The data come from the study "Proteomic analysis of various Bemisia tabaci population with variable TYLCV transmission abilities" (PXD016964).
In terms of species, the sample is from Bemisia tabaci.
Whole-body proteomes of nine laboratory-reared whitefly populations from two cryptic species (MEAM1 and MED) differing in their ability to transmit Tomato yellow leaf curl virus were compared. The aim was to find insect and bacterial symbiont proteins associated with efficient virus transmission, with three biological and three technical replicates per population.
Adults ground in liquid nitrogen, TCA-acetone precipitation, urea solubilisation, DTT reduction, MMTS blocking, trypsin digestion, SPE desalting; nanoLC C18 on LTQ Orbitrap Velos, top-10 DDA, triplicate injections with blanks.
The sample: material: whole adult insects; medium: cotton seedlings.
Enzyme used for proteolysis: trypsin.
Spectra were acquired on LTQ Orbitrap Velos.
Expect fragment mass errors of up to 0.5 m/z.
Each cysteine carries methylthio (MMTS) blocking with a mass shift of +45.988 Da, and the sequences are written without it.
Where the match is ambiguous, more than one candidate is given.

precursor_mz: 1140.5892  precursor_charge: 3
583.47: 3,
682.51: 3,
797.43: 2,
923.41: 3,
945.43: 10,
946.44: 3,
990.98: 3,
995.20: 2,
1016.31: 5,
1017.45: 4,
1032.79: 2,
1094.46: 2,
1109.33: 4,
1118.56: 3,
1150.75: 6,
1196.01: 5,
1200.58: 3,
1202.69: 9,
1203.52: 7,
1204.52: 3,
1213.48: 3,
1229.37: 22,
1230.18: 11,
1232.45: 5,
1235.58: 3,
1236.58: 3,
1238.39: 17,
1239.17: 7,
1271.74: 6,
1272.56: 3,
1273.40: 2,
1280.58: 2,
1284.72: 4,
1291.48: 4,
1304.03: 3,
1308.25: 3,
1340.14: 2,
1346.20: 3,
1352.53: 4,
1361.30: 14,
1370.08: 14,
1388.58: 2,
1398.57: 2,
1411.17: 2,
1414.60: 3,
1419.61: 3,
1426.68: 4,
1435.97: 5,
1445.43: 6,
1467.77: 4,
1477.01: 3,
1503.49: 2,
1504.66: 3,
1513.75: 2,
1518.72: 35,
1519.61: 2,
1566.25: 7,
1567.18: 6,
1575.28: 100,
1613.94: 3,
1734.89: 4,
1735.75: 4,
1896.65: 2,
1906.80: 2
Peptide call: AALAAANVNPENVDSVVVGNVLANTAPDSNFLPR, 60%
Precursor neutral mass: 3418.746 Da
Peak annotations: 583.47 b7+, 682.51 b8+, 945.43 y8+, 946.44 y8+ isotope, 1118.56 b12-H2O+, 1202.69 b25++, 1213.48 y11-H2O+, 1229.37 b26-H2O++, 1235.58 b13+, 1236.58 b13+ isotope, 1238.39 b26++, 1370.08 y26++, 1518.72 b31++ or b16-H2O+, 1575.28 b32++, 1734.89 b18+, 1735.75 b18+ isotope